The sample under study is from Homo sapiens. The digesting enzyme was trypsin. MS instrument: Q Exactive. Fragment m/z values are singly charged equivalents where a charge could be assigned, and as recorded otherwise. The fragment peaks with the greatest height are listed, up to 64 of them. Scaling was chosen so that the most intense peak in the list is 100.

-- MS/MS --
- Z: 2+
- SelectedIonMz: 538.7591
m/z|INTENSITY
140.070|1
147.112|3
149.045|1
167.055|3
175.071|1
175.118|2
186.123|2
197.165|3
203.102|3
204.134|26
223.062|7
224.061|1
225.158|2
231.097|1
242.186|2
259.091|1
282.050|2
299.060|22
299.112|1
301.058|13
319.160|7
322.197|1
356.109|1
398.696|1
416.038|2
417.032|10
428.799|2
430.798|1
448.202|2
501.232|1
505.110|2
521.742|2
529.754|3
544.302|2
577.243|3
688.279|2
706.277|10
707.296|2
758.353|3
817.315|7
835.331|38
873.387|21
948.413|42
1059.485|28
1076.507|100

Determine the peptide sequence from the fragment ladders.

Precursor m/z = 538.7591, charge = 2+, neutral mass = 1075.504 Da.

Take water plus a proton (19.018) as the start and read the y series from the C-terminus:
y1 147.112: +128.094 = K
y2 204.134: +57.022 = G
y3 319.160: +115.026 = D
y4 448.202: +129.042 = E
y5 577.243: +129.041 = E
y7 835.331: +258.088 = tentatively E + E
y8 948.413: +113.082 = L/I
Final y -> MH+: 128.10 = K

Reading from the N-terminal end, the b series starts at a proton (1.007):
b2 242.186: +241.179 = a gap consistent with K + L/I
b ion 758.353: +516.167 = a stretch that the mass alone does not identify
b ion 873.387: +115.034 = D
Final b -> MH+ less water: 185.11 = a gap consistent with G + K

The steps fix KL<258.088>EEDGK, where a mass stands for residues that they leave open. I and L are not distinguished.

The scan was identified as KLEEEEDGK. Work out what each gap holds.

EE accounts for the 258.088 gap (calc. 258.085).
The whole peptide comes to 1075.503 Da, against 1075.504 measured.

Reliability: confident
Identified fragments: 147.112 [y1+], 186.123 [y2-H2O+], 204.134 [y2+], 225.158 [b2-NH3+], 231.097 [int EE-CO], 242.186 [b2+], 259.091 [int EE], 319.160 [y3+], 448.202 [y4+], 529.754 [prec-H2O++], 577.243 [y5+], 688.279 [y6-H2O+], 758.353 [b6+], 817.315 [y7-H2O+], 835.331 [y7+], 873.387 [b7+], 948.413 [y8+], 1076.507 [prec+]